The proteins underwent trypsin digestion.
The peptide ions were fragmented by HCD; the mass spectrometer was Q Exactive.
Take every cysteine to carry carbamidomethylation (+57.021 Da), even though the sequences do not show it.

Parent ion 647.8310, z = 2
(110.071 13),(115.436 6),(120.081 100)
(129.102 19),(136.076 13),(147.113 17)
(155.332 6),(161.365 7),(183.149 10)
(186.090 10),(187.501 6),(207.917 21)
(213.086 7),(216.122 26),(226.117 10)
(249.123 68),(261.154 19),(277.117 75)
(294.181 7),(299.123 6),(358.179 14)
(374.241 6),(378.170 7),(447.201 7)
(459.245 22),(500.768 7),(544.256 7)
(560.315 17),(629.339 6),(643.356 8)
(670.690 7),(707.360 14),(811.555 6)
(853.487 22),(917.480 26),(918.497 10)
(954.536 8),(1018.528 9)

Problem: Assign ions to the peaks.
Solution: imm. F 120.08; y(1)-H2O+ 129.10; y(1)+ 147.11; a(2)+ 249.12; y(2)+ 261.15; b(2)+ 277.12; int. PLM[+15.9949] 358.18; y(3)+ 374.24; b(3)+ 378.17; int. LM[+15.9949]W 447.20; y(7)++ 459.25; y(8)-H2O++ 500.77; int. PLM[+15.9949]W 544.26; y(4)+ 560.32; y(5)-CH4SO+ 643.36; y(5)+ 707.36; y(7)-CH4SO+ 853.49; y(7)+ 917.48; y(8)-CH4SO+ 954.54; y(8)+ 1018.53

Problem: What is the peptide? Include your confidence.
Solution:
* FETPLM[+15.9949]WLNK	very high, 99%

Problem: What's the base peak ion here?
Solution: Assignment for m/z 120.081: imm. F, i.e. the immonium ion of phenylalanine.

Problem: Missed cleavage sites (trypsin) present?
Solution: No site was missed.

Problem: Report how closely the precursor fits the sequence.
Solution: The computed m/z is 647.8286; the error is therefore +3.6 ppm.